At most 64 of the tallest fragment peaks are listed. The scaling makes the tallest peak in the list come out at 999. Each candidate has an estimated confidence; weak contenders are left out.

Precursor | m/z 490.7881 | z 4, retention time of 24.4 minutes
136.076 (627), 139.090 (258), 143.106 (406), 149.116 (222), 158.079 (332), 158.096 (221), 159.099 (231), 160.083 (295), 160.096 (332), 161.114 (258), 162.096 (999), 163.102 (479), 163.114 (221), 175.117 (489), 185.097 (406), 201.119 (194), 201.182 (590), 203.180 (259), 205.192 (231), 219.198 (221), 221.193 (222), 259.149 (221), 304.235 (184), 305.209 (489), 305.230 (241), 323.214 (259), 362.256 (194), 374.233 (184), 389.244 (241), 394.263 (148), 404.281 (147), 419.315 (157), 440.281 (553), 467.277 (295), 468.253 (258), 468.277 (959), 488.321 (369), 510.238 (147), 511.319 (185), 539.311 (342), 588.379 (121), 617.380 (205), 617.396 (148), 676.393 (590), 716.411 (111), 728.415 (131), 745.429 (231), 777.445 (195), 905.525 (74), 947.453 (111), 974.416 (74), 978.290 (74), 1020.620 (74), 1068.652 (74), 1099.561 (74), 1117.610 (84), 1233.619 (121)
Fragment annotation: 175.117 y1+ +R | 389.244 y3+ +LT | 488.321 y4+ +V | 676.393 y6+ +ST | 777.445 y7+ +T | 468.277 b1+ +[iTRAQ8plex]-Y | 539.311 b2+ +A | 728.415 b8-NH3++ | 440.281 a1+ | 511.319 a2+ | 136.076 imm Y | 305.209 whole tag
Best candidate: [iTRAQ8plex]-YAPDK[iTRAQ8plex]TSTVLTR
Assignment confidence: 99%
Elemental formula: C73[13C]14H146N22[15N]2O26
Error: -0.9 ppm
Bonds covered: 7 of 11
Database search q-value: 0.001
Precursor neutral mass: 1959.123 Da

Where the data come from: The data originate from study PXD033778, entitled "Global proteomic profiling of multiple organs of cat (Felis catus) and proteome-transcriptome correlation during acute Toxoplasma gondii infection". Source organism: Felis catus. Conditions of this sample: time: 7 days post-infection. For digestion, trypsin was used. The data come from TripleTOF 5600.